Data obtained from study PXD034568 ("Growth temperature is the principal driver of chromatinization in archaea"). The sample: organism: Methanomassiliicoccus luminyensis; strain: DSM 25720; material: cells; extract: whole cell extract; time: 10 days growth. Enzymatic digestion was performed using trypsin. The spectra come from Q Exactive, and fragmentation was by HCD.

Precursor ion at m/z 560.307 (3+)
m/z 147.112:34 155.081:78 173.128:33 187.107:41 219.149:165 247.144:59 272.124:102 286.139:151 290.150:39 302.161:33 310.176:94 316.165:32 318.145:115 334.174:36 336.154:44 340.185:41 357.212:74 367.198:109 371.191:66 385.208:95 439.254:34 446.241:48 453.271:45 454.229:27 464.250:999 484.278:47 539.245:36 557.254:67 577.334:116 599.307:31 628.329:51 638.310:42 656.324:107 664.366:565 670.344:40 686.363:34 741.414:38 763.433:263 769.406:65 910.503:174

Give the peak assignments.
{"y1 +K": 147.112, "y2 +Y": 310.176, "y3 +G": 367.198, "y4 +P": 464.250, "y5 +L": 577.334, "y6 +S": 664.366, "y7 +V": 763.433, "y8 +F": 910.503, "b3 +IGD": 286.139, "b4 +V": 385.208, "b5 +V": 484.278, "b6 +D": 599.307, "b7 +G": 656.324, "b8 +I": 769.406, "y4-H2O": 446.241, "b7-H2O": 638.310, "a4": 357.212, "a7": 628.329, "a8": 741.414, "int. PG": 155.081, "int. VS": 187.107, "int. FV-CO": 219.149, "int. FV": 247.144, "int. GDV": 272.124, "int. FVS-H2O": 316.165, "int. PGY": 318.145, "int. FVS": 334.174, "int. GDVV": 371.191}

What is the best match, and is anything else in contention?
IGDVVDGIFVSLPGYK 99%

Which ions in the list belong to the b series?
b3, b4, b5, b6, b7 and b8.